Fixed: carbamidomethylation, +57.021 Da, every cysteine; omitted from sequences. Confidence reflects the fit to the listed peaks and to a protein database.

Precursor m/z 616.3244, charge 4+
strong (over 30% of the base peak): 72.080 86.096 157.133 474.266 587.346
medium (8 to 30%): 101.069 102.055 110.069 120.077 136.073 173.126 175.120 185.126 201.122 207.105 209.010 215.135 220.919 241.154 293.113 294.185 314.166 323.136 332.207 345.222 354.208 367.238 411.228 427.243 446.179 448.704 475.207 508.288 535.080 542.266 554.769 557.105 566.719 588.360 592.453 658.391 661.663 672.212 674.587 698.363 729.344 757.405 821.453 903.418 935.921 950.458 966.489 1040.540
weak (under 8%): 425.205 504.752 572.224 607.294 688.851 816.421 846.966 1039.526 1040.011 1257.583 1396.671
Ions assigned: y1 +R 175.120; y3 +AV 345.222; y4 +E 474.266; y5 +L 587.346; y5++ 294.185; y6 +A 658.391; y7 +Y 821.453; y7++ 411.228; y14++ 816.421; y18++ 1039.526; b2 +AI 185.126; b4-H2O 367.238; b13-NH3 1396.671; b13-H2O++ 698.363; a2 157.133; TV-CO internal 173.126; TV internal 201.122; EY internal 293.113; imm V 72.080; imm L/I 86.096; imm E 102.055; imm H 110.069; imm Y 136.073
Best candidate: AITVFSPDGHLFQVEYALEAVR
Reliability: 0.90
Competing matches: none found
Calculated mass: 2461.2642 Da
Error: +1.8 ppm
Bond coverage: 9 of 21
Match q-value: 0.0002
Measured neutral mass: 2461.268 Da
Order not fixed by the main ion series: A1-I2, T3-V4, F5-D8, G9-E15, A20-V21

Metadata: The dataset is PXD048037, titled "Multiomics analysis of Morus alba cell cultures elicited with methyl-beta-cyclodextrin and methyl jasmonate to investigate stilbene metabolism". Taxon: Morus alba. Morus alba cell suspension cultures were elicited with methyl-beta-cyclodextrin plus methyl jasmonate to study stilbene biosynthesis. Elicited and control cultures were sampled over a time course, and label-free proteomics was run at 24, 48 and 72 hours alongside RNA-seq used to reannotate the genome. Proteins were proteolysed with trypsin. Run on 6550 iFunnel Q-TOF LC/MS, fragmented with CID.